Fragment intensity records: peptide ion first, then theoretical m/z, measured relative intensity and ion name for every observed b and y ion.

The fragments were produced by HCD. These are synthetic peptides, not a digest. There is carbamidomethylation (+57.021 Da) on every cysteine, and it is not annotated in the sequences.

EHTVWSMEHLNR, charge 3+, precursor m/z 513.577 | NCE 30
175.1190	10	y1
267.1088	70	b2
270.1561	34	y4^2
289.1619	22	y2
334.6774	8	y5^2
368.1565	9	b3
400.1976	13	y6^2
402.2459	47	y3
443.7136	32	y7^2
467.2249	6	b4
536.7533	100	y8^2
539.3049	61	y4
586.2875	31	y9^2
636.8113	48	y10^2
653.3042	2	b5
668.3475	41	y5
705.3408	2	y11^2
740.3362	8	b6
799.3879	25	y6
871.3767	7	b7
886.4200	55	y7
1000.4193	1	b8
1072.4993	38	y8
1171.5677	1	y9

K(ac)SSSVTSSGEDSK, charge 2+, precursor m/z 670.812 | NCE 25
147.1128	3	y1
234.1448	18	y2
258.1448	70	b2
345.1768	26	b3
349.1718	10	y3
432.2089	10	b4
478.2144	3	y4
531.2773	21	b5
535.2358	14	y5
542.2437	1	y11^2
622.2679	21	y6
632.3250	9	b6
709.2999	38	y7
719.3570	3	b7
806.3890	2	b8
810.3476	100	y8
909.4160	27	y9
992.4531	3	b10
996.4480	30	y10
1083.4800	82	y11
1107.4800	9	b11
1170.5121	24	y12
1194.5121	2	b12

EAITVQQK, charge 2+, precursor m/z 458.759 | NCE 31
147.1128	7	y1
201.0870	25	b2
275.1714	19	y2
302.1767	4	y5^2
314.1711	2	b3
358.7187	3	y6^2
403.2299	23	y3
415.2187	1	b4
502.2984	42	y4
603.3461	100	y5
716.4301	26	y6
787.4672	3	y7

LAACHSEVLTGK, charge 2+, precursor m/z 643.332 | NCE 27
147.1128	14	y1
185.1284	26	b2
204.1343	34	y2
256.1656	12	b3
305.1819	32	y3
416.1962	6	b4
418.2660	18	y4
435.7376	6	y8^2
515.7529	50	y9^2
517.3344	7	y5
551.2715	100	y10^2
553.2551	6	b5
586.7900	74	y11^2
640.2872	5	b6
646.3770	5	y6
733.4091	30	y7
769.3298	12	b7
868.3982	30	b8
870.4680	49	y8
981.4822	23	b9
1030.4987	20	y9
1082.5299	13	b10
1101.5358	27	y10
1139.5514	5	b11

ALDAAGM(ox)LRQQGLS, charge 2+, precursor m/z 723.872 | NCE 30
185.1284	44	b2
300.1554	100	b3
371.1925	36	b4
404.2140	3	y4
442.2296	15	b5
458.2395	2	b9^2
499.2511	4	b6
503.2609	2	y9^2
532.2725	9	y5
538.7795	3	y10^2
574.2980	3	y11^2
646.2865	7	b7
671.3508	4	b13^2
688.3737	38	y6
801.4577	26	y7
915.4717	16	b9
948.4931	13	y8
1005.5146	81	y9
1043.5303	6	b10
1076.5518	45	y10
1147.5889	19	y11
1262.6157	31	y12

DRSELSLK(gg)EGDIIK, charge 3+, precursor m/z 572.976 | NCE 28
147.1128	32	y1
260.1969	17	y2
272.1353	2	b2
344.6667	6	b6^2
359.1674	1	b3
373.2809	11	y3
401.2087	1	b7^2
458.7585	53	y7^2
488.2100	25	b4
488.3079	4	y4
515.3006	35	y8^2
522.2776	20	b8^2
545.3293	48	y5
558.8166	13	y9^2
586.7990	8	b9^2
601.2940	45	b5
615.3586	3	y10^2
672.8231	13	b11^2
674.3719	100	y6
688.3260	66	b6
729.3652	13	b12^2
785.9072	6	b13^2
801.4101	63	b7
916.5098	41	y7
1029.5939	6	y8
1043.5480	2	b8
1116.6259	3	y9

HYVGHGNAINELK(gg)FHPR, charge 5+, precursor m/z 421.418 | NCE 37
175.1190	20	y1
205.1190	2	y3^2
272.1717	62	y2
278.6532	2	y4^2
297.6428	29	b5^2
301.1295	16	b2
326.1535	26	b6^2
383.1750	100	b7^2
399.7221	5	y5^2
400.1979	2	b3
409.2306	25	y3
418.6935	47	b8^2
456.2641	3	y6^2
457.2194	17	b4
475.2356	2	b9^2
532.2570	2	b10^2
556.2991	41	y4
594.2783	4	b5
651.2997	2	b6
765.3427	2	b7
798.4370	11	y5
836.3798	2	b8
911.5210	4	y6
1040.5636	1	y7

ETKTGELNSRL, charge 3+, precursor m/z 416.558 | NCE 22
132.1019	1	y1
245.1426	7	y4^2
288.2030	2	y2
301.6847	15	y5^2
366.2060	1	y6^2
375.2350	37	y3
380.1978	1	b7^2
489.2780	100	y4
509.2880	8	y9^2
559.8118	5	y10^2
602.3621	12	y5
646.3043	5	b6

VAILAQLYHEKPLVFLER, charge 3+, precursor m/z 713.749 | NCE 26
171.1128	23	b2
175.1190	3	y1
284.1969	29	b3
397.2809	6	b4
437.2633	12	y7^2
468.3181	3	b5
501.3108	2	y8^2
564.3140	4	y4
565.8320	2	y9^2
596.3766	2	b6
633.8639	3	b11^2
634.3615	10	y10^2
663.3824	4	y5
682.3903	1	b12^2
709.4607	2	b7
715.8932	14	y11^2
772.4352	12	y12^2
776.4665	2	y6
836.4645	27	y13^2
871.9830	100	y14^2
873.5193	22	y7
928.5251	98	y15^2
985.0671	54	y16^2
1001.6143	3	y8
1009.5829	1	b9
1020.5857	21	y17^2
1130.6569	2	y9
1138.6255	1	b10
1266.7205	3	b11
1267.7157	3	y10

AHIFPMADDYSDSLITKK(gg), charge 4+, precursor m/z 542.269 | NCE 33
209.1033	26	b2
261.1557	33	y1
283.6579	16	b5^2
302.1949	4	y4^2
322.1874	59	b3
349.1782	2	b6^2
384.6967	5	b7^2
389.2507	30	y2
402.2529	3	y6^2
469.2558	100	b4
490.2984	76	y3
503.2824	4	y8^2
566.3085	36	b5
584.8140	3	y9^2
603.3824	68	y4
697.3490	48	b6
716.4665	15	y5
768.3862	12	b7
803.4985	19	y6
883.4131	5	b8
918.5255	17	y7
998.4400	18	b9
1005.5575	25	y8
1168.6208	4	y9

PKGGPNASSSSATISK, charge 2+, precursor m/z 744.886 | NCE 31
147.1128	25	y1
226.1550	70	b2
234.1448	100	y2
283.1765	14	b3
340.1979	12	b4
347.2289	29	y3
448.2766	10	y4
521.2516	6	b12^2
551.2936	8	b6
571.7755	20	b13^2
622.3307	9	b7
671.8335	7	b15^2
693.3777	12	y7
696.3599	64	y15^2
709.3628	10	b8
780.4098	11	y8
796.3948	7	b9
867.4418	30	y9
883.4268	7	b10
938.4789	11	y10
1041.4960	18	b12
1052.5219	7	y11
1142.5437	36	b13
1149.5746	31	y12
1206.5961	23	y13
1255.6277	36	b14
1263.6176	99	y14
1342.6598	9	b15

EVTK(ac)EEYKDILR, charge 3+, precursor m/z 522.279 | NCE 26
229.1183	3	b2
288.2030	2	y2
322.7081	3	y5^2
401.2871	3	y3
404.2398	8	y6^2
468.7611	5	y7^2
533.2824	33	y8^2
618.3351	42	y9^2
644.4090	2	y5
668.8590	100	y10^2
718.3932	4	y11^2
807.4723	2	y6
936.5149	3	y7
1065.5575	4	y8